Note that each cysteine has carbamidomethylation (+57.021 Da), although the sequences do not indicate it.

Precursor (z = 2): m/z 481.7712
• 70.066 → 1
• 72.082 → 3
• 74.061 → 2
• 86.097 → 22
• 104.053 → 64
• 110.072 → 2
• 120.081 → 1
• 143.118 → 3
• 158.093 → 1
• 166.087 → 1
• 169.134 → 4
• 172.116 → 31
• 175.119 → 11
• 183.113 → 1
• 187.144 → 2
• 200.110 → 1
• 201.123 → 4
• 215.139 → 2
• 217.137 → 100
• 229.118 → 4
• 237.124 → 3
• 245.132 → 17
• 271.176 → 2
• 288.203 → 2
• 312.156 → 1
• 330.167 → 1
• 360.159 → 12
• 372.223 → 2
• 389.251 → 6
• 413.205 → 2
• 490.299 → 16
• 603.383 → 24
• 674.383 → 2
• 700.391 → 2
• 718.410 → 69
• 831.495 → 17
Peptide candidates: {"MLDLTTIR": "99%"}
Modifications: none | Formula: C41H75N11O13S | Mass error: +1.2 ppm | Taxon: Paracoccus denitrificans | Residues the ladder does not order: none
Peak identities:
175.119 y1
288.203 y2
389.251 y3
490.299 y4
603.383 y5
718.410 y6
831.495 y7
245.132 b2
360.159 b3
158.093 y1-17
271.176 y2-17
372.223 y3-17
217.137 a2
187.144 internal LT-28
201.123 internal LD-28
215.139 internal LT
229.118 internal LD
312.156 internal DLT-18
330.167 internal DLT
74.061 immonium T
86.097 immonium L/I
104.053 immonium M

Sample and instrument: Sample organism: Paracoccus denitrificans PD1222. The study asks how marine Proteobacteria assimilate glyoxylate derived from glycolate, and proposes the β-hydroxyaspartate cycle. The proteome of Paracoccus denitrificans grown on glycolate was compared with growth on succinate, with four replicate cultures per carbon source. Conditions of this sample: strain: PD1222; material: cells; time: mid-exponential phase; extract: SDS lysate, tryptic peptides (SP3). The digest was prepared with trypsin. Spectra were acquired on Q Exactive.